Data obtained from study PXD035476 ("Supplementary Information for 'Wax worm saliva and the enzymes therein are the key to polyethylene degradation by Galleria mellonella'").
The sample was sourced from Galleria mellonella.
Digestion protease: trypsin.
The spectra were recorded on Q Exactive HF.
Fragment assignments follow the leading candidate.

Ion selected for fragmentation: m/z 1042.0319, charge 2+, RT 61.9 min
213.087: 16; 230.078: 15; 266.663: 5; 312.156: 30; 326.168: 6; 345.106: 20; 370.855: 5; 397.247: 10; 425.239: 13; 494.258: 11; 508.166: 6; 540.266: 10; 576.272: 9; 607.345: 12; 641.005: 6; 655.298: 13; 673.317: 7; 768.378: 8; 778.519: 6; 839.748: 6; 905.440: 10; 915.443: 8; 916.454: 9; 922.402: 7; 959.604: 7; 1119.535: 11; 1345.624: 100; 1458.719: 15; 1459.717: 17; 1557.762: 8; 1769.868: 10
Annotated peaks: 576.272 is y5, 905.440 is y8, 1119.535 is y10, 1345.624 is y12, 673.317 is y12^2+, 1458.719 is y13, 1557.762 is y14, 1769.868 is y16, 607.345 is b6-H2O, 213.087 is internal PD, 230.078 is internal ND, 312.156 is internal PDV, 425.239 is internal LPDV, 1459.717 is y13 iso1
Likeliest peptide: ISLPDVLPEVDETVTANDR (probable, 90%)
Formula: C89H147N23O34
Precursor mass error: +0.6 ppm
Matched intensity: 66%
Source protein: Alpha-N-acetylglucosaminidase (LOC113522226, A0A6J1X2U4)
Protein positions: 114-132
Measured neutral mass: 2082.049 Da
Stretches of unproven order: I1-L3, P4-D5, P8-E9, V10-D11, E12-V14, T15-R19